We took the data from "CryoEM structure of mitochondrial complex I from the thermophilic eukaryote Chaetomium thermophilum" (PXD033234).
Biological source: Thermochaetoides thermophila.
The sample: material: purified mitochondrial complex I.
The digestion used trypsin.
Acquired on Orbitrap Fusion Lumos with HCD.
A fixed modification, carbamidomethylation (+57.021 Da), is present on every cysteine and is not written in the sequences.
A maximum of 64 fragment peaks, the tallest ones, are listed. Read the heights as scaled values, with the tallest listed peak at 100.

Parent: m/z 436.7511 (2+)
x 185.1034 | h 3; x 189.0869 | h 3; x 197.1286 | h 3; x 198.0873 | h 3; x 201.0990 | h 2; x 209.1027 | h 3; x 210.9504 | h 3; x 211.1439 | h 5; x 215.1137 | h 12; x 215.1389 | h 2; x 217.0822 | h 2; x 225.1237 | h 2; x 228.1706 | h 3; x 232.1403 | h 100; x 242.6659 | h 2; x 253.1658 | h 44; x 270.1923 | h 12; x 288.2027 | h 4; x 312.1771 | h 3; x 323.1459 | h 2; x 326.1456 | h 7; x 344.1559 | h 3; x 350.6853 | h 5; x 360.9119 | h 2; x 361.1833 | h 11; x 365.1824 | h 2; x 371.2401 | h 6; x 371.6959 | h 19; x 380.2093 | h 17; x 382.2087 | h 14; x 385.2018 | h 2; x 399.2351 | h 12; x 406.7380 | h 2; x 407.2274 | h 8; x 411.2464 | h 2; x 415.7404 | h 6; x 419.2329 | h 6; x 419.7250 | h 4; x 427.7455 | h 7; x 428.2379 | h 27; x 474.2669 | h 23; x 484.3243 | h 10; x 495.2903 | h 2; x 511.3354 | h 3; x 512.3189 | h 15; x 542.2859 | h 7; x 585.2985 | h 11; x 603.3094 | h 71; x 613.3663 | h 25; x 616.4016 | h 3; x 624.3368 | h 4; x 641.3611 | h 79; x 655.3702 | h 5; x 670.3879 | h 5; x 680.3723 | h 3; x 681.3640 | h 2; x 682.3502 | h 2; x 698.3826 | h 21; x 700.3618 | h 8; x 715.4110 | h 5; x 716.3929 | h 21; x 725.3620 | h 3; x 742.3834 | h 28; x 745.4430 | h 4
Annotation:
232.1403: y(2) +GR
361.1833: y(3) +E
474.2669: y(4) +L
603.3094: y(5) +E
716.3929: y(6) +L
270.1923: b(2) +RL
399.2351: b(3) +E
512.3189: b(4) +L
641.3611: b(5) +E
698.3826: b(6) +G
215.1137: y(2)-NH3
344.1559: y(3)-NH3
585.2985: y(5)-H2O
253.1658: b(2)-NH3
382.2087: b(3)-NH3
495.2903: b(4)-NH3
624.3368: b(5)-NH3
312.1771: b(5)-H2O(2+)
680.3723: b(6)-H2O
371.2401: a(3)
484.3243: a(4)
613.3663: a(5)
670.3879: a(6)
427.7455: prec-H2O(2+)
428.2379: prec-NH3(2+)
Top candidate: RLELEGR - fair, 80% or IRELADR - speculative, 15%
Different peptides fit this precursor.
Observed mass: 871.488 Da